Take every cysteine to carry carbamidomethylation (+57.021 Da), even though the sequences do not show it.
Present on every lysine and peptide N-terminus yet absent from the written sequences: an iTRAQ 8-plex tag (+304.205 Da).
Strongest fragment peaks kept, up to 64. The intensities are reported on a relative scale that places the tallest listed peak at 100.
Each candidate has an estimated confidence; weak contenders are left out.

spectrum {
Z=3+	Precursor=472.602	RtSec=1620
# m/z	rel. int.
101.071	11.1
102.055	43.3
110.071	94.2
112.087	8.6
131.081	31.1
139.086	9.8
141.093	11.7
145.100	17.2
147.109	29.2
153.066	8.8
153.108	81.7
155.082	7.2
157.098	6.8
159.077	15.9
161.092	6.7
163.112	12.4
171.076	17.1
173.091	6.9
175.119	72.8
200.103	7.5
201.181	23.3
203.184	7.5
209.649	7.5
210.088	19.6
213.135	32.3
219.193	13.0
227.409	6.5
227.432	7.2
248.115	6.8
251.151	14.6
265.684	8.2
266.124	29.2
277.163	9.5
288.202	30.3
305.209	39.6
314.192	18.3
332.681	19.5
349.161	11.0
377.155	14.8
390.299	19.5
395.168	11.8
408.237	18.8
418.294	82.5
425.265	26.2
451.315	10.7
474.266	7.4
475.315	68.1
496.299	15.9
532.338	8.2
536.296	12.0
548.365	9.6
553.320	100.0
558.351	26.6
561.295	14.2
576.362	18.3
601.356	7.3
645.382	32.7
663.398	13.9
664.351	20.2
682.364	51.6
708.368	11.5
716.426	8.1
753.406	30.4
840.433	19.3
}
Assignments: 175.119 -> y1 +R | 288.202 -> y2 +L | 425.265 -> y3 +H | 213.135 -> y3++ | 496.299 -> y4 +A | 553.320 -> y5 +G | 277.163 -> y5++ | 682.364 -> y6 +E | 753.406 -> y7 +A | 840.433 -> y8 +S | 418.294 -> b1 +L | 475.315 -> b2 +G | 576.362 -> b3 +T | 663.398 -> b4 +S | 408.237 -> y3-NH3 | 536.296 -> y5-NH3 | 664.351 -> y6-H2O | 332.681 -> y6-H2O++ | 558.351 -> b3-H2O | 645.382 -> b4-H2O | 716.426 -> b5-H2O | 390.299 -> a1 | 548.365 -> a3 | 131.081 -> int(GT-CO) | 159.077 -> int(GT) | 251.151 -> int(HL) | 266.124 -> int(GAH) | 395.168 -> int(EGAH) | 102.055 -> imm E | 110.071 -> imm H | 112.087 -> imm R-NH3
Likeliest peptide: LGTSAEGAHLR
Certainty: confident, 99%
Modified residues: only the fixed ones
Monoisotopic mass: 1414.7835 Da
Matched intensity: 67%
Cleavages seen: 10 of 10
Neutral mass: 1414.784 Da

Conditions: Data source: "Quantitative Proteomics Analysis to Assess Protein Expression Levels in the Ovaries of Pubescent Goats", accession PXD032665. The sample comes from Capra hircus. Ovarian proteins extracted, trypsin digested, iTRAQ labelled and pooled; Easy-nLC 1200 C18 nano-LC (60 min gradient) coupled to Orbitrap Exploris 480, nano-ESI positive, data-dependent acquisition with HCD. Experimental condition: strain: Anhui white goat; material: ovary; itraq mix: prepubertal and pubertal ovaries. Digestion protease: trypsin.